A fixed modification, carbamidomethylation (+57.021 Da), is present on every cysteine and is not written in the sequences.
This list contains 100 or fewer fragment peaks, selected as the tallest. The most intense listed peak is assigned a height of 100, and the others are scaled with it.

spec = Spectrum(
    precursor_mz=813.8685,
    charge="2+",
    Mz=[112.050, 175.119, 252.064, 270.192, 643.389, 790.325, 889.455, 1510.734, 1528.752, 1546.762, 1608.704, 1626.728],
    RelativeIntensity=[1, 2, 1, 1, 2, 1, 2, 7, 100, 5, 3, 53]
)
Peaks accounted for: [(175.119, "y1"), (270.192, "b2"), (643.389, "y5"), (889.455, "y7"), (1626.728, "p")]
Potential peptides:
- RIS(+79.97)ADDMDQVLQR (90%)
Mods: phosphorylation on S3
Molecular formula: C62H108N21O26PS
Matched intensity: 34%
Bond coverage: 4 of 12
Protein's organism: Exaiptasia diaphana
Observed mass: 1625.722 Da
Stretches of unproven order: R1-I2, S3-D6, M7-D8, Q9-Q12

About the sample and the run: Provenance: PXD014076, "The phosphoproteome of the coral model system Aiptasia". Taxon: Exaiptasia diaphana. The sample: material: whole anemones; extract: TiO2 phosphopeptide enrichment after high pH fractionation. enzyme=trypsin. Peaks come from MaxQuant's processed lists, in which most multiply charged fragments are given as 1+.